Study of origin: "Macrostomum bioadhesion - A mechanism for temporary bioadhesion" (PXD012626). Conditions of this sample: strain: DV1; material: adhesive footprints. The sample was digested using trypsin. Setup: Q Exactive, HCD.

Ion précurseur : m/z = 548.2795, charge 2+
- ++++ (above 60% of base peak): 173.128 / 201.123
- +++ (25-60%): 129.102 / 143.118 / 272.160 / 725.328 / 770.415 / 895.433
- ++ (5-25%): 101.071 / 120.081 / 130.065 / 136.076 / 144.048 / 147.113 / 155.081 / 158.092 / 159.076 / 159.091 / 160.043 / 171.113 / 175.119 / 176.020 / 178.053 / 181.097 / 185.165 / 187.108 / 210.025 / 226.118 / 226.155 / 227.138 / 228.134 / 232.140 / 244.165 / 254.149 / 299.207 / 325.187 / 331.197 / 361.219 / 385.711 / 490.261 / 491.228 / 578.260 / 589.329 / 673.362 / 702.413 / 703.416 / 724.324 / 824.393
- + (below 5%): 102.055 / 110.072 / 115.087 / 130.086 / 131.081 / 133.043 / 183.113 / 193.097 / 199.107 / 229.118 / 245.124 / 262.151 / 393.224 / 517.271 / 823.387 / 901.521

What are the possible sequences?
1. SLAVFSC[+57.0215]SPK (high)

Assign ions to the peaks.
* 120.081 = immonium F
* 129.102 = y1-H2O
* 130.086 = y1-NH3
* 133.043 = immonium C(cam)
* 143.118 = internal AV-CO
* 147.113 = y1
* 171.113 = internal AV
* 173.128 = a2
* 183.113 = b2-H2O
* 201.123 = b2
* 226.155 = y2-H2O
* 227.138 = y2-NH3
* 244.165 = y2
* 254.149 = b3-H2O
* 272.160 = b3
* 331.197 = y3
* 491.228 = y4
* 578.260 = y5
* 725.328 = y6
* 824.393 = y7
* 895.433 = y8

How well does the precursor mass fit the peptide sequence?
The calculated m/z equals 548.2788; accordingly, the error equals +1.3 ppm.

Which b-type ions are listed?
b2 and b3.

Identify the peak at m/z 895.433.
At m/z 895.433: y8, corresponding to the last 8 residues (AVFSCSPK), charge 1+.

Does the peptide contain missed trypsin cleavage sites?
There are none.